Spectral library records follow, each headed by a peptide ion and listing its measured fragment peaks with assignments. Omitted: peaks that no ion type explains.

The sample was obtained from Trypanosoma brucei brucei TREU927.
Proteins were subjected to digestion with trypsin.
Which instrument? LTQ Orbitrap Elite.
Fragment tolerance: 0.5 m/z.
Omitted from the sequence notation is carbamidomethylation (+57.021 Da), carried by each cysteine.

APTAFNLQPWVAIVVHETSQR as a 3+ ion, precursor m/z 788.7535
252.21: 8 b3-H2O
270.15: 8 b3
323.27: 6 b4-H2O
341.25: 9 b4
428.94: 6 y7^2
460.26: 5 a5
488.25: 6 b5
491.34: 15 y4
585.27: 10 b6-NH3
602.31: 9 b6 or y5-H2O
613.49: 14 b11^2
620.32: 29 y5
621.35: 6 y5 13C
648.76: 13 b12^2
698.48: 12 b7-NH3
705.68: 5 b13^2
715.52: 11 b7
716.49: 5 b7 13C
757.43: 42 y6
758.52: 12 y6 13C
761.68: 100 y13^2
765.47: 43 y20^3
825.69: 53 y14^2
843.49: 12 b8
844.50: 7 b8 13C
856.53: 25 y7
857.59: 8 y7 13C
882.31: 53 y15^2
939.29: 83 y16^2
955.56: 23 y8
956.60: 10 y8 13C
1012.85: 88 y17^2
1048.44: 43 y18^2
1068.78: 9 y9
1069.65: 7 y9 13C
1098.86: 44 y19^2
1139.78: 17 y10
1140.76: 8 y10 13C
1238.84: 5 y11
1296.85: 7 b12
1521.83: 9 y13
Probability: 0.99

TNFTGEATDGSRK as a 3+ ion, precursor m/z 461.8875
216.11: 10 b2
363.18: 6 b3
367.82: 11 y7^2
447.12: 10 y4 or b4-NH3
451.96: 11 y9-H2O^2
511.46: 32 y10^2
562.23: 3 y5
584.99: 100 y11^2
642.02: 11 y12^2
Probability: 0.99

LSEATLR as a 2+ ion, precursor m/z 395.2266
173.09: 17 a2
175.07: 5 y1
183.12: 5 b2-H2O
201.06: 35 b2
288.22: 6 y2
312.13: 15 b3-H2O
330.10: 7 b3
338.81: 3 y6^2
383.23: 4 b4-H2O
386.28: 100 precursor-H2O^2
389.28: 13 y3
390.38: 1 y3 13C
460.29: 30 y4
461.39: 2 y4 13C
502.27: 2 b5
589.36: 61 y5
590.48: 12 y5 13C
658.43: 3 y6-H2O
676.43: 17 y6
677.45: 5 y6 13C
Probability: 0.99

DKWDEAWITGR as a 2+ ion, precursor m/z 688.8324
226.09: 25 b2-H2O
232.20: 6 y2
244.09: 15 b2
333.19: 27 y3
412.23: 9 b3-H2O
430.31: 22 b3
431.32: 4 b3 13C
446.32: 37 y4
447.33: 5 y4 13C
528.29: 4 b4-NH3
545.32: 22 b4
546.42: 8 b4 13C
631.55: 68 y10^2
632.44: 38 y5
633.46: 12 y5 13C
656.43: 6 b5-H2O
674.48: 19 b5
680.08: 56 precursor-H2O^2
703.48: 40 y6
704.50: 10 y6 13C
727.46: 4 b6-H2O
745.42: 11 b6
746.36: 6 b6 13C
832.52: 51 y7
833.60: 20 y7 13C
931.62: 16 b7
932.62: 6 b7 13C
947.56: 100 y8
948.59: 33 y8 13C
1044.65: 15 b8
1045.73: 8 b8 13C
1133.72: 82 y9
1134.63: 38 y9 13C
1145.71: 4 b9
Probability: 0.99